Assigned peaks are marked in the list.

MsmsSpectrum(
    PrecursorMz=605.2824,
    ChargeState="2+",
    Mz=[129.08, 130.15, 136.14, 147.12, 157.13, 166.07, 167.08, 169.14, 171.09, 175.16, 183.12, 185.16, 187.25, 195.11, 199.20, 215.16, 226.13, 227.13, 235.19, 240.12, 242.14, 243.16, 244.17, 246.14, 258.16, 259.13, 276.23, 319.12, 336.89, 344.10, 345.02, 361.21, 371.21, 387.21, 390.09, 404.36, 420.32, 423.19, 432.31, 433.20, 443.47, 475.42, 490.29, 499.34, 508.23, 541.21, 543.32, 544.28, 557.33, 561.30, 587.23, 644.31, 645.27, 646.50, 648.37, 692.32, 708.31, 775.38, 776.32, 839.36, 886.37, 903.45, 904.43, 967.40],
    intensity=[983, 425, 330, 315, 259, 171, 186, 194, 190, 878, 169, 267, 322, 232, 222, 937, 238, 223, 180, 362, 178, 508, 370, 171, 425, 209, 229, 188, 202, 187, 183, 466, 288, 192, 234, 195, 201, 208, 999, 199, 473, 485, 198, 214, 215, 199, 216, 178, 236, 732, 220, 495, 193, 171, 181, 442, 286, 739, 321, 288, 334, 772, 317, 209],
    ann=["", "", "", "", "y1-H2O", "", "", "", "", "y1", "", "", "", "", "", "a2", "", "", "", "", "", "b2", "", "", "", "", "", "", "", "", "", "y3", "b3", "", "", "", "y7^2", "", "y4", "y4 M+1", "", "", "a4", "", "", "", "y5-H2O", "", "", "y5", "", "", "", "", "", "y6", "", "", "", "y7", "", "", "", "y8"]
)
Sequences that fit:
- LEQM[Oxidation]MEASVR (confidence 0.70)
- LEQMM[Oxidation]EASVR (confidence 0.25)
The peaks do not settle the modification site.
Protein's organism: Mus musculus

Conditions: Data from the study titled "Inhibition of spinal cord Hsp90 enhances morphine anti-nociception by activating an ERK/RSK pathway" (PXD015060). This one is from Mus musculus. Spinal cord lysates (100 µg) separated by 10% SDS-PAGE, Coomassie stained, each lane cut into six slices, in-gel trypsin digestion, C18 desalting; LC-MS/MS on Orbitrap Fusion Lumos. Sample conditions: material: spinal cord lysate; extract: SDS-PAGE gel slice, in-gel trypsin digest. The mass spectrometer was Orbitrap Fusion Lumos. Low-resolution MS/MS; allow 0.5 m/z on fragment masses.